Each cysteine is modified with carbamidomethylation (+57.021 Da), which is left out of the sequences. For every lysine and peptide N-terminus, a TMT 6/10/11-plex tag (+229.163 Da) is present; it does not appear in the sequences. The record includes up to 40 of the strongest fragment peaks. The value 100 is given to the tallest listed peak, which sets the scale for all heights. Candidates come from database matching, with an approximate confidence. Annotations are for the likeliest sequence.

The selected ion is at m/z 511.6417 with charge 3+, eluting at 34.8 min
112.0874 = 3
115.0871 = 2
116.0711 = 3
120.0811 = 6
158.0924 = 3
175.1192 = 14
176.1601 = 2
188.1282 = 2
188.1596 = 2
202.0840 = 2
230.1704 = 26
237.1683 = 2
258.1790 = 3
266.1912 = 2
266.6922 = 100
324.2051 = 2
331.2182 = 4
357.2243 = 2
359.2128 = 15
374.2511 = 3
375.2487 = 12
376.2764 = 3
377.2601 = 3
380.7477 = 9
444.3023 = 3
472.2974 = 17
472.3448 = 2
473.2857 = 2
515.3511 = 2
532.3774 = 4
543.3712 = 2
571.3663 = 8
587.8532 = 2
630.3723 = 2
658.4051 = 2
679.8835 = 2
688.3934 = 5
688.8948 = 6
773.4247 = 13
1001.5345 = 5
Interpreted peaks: y1 (175.1192), y2 (532.3774), y2^2 (266.6922), y3^2 (324.2051), y4^2 (380.7477), y8^2 (587.8532), b1 (359.2128), b2 (472.2974), b3 (571.3663), b5 (773.4247), b7 (1001.5345), y1-NH3 (158.0924), y2-NH3 (515.3511), y2-NH3^2 (258.1790), y3-NH3 (630.3723), a1 (331.2182), a2 (444.3023), a3 (543.3712), immonium R-NH3 (112.0874), tag ion (230.1704)
Possible peptides:
  ELVSDLDKR - very high, 99%
Mods: only the fixed ones; Monoisotopic mass: 1531.8976 Da; Precursor mass error: +3.7 ppm; Bonds covered: 7 of 8; Protein: Serine protease inhibitor A3N (Serpina3n, Q91WP6); Position in protein: 192-200; Protein's organism: Mus musculus; Observed mass: 1531.903 Da; Order not fixed by the main ion series: S4-D5

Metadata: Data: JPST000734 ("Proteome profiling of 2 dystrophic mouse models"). Species of origin: Mus musculus. Experimental condition: strain: C57BL/6 background; material: tibialis anterior muscle; health: mixed: healthy and Duchenne muscular dystrophy models; multiplexed genotypes: wild type, mdx, mdx52 (3 mice each); fraction: IEF fraction 45. Peptides were generated by digestion with trypsin. MS instrument: Q Exactive | fragmentation: HCD.